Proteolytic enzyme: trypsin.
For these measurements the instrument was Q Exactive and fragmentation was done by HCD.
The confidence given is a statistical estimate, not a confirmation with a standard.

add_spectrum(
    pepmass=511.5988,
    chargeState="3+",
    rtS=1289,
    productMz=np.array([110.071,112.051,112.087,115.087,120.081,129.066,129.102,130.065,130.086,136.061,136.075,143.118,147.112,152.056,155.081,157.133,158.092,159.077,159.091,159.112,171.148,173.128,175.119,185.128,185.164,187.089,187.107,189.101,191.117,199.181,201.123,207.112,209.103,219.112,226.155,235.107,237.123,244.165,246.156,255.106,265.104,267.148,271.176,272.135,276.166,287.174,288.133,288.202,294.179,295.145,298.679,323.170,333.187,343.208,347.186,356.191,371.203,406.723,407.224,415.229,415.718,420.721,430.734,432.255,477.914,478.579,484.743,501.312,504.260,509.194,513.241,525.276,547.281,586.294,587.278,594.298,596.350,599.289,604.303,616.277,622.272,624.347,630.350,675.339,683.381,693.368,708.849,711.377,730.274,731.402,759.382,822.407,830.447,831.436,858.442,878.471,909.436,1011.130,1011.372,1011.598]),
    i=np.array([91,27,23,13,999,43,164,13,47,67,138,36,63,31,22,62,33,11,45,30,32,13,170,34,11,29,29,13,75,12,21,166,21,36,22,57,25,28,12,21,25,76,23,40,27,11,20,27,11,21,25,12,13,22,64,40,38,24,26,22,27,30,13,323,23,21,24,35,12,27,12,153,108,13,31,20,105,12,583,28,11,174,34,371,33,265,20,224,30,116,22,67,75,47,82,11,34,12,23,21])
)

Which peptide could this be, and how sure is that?
DRVPGVSFAGDGSLR
Est. probability: 99%

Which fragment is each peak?
112.087 = immonium R-NH3; 120.081 = immonium F; 129.066 = internal-AG; 155.081 = internal-PG; 158.092 = y1-NH3; 159.112 = internal-VS-CO; 173.128 = internal-SL-CO; 175.119 = y1; 187.107 = internal-VS; 191.117 = internal-FA-CO; 201.123 = internal-SL; 207.112 = internal-SF-CO; 219.112 = internal-FA; 235.107 = internal-SF; 255.106 = b2-NH3; 271.176 = y2-NH3; 272.135 = b2; 288.202 = y2; 343.208 = a3; 347.186 = b7-H2O++; 356.191 = b7++; 371.203 = b3; 415.229 = y4-NH3; 420.721 = b8-H2O++; 432.255 = y4; 525.276 = b5; 547.281 = y5; 586.294 = y6-H2O; 587.278 = y6-NH3; 596.350 = a6; 604.303 = y6; 624.347 = b6; 675.339 = y7; 683.381 = a7; 693.368 = b7-H2O; 711.377 = b7; 822.407 = y8; 830.447 = a8; 858.442 = b8; 909.436 = y9